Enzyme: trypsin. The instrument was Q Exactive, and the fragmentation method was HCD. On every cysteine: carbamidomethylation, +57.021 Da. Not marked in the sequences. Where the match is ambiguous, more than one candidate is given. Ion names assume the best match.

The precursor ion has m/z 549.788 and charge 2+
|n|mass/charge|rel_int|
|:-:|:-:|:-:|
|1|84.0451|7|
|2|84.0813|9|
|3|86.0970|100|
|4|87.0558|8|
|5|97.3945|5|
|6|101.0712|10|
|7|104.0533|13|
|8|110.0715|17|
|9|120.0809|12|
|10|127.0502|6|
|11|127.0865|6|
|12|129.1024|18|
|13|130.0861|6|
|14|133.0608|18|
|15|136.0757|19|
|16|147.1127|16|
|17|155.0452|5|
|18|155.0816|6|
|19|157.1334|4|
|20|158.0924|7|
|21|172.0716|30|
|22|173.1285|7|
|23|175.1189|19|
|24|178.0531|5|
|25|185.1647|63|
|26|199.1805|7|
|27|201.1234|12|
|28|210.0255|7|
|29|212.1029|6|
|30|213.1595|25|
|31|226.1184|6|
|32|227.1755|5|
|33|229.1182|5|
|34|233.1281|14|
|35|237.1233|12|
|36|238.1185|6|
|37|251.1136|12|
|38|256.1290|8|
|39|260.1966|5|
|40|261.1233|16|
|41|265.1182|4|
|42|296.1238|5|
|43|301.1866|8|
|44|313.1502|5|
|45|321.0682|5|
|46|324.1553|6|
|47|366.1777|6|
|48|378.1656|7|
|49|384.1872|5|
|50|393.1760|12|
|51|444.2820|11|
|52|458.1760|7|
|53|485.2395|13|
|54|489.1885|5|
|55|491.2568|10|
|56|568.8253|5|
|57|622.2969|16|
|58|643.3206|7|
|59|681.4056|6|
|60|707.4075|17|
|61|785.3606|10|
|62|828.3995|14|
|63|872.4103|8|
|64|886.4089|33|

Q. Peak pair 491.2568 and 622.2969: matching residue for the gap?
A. The step is 131.0401; methionine (M) has residue mass 131.0405 and matches it.

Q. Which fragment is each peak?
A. 175.1189 y1 | 491.2568 y4 | 622.2969 y5 | 785.3606 y6 | 886.4089 y7 | 213.1595 b2 | 158.0924 y1-NH3 | 185.1647 a2 | 173.1285 int(VT-CO) | 201.1234 int(VT) | 237.1233 int(TY-CO) | 265.1182 int(TY) | 84.0451 immonium Q-NH3 | 86.0970 immonium L/I | 101.0712 immonium Q | 104.0533 immonium M | 136.0757 immonium Y

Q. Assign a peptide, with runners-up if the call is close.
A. IVTYMTSQR
Est. probability: 90%

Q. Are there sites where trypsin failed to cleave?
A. None.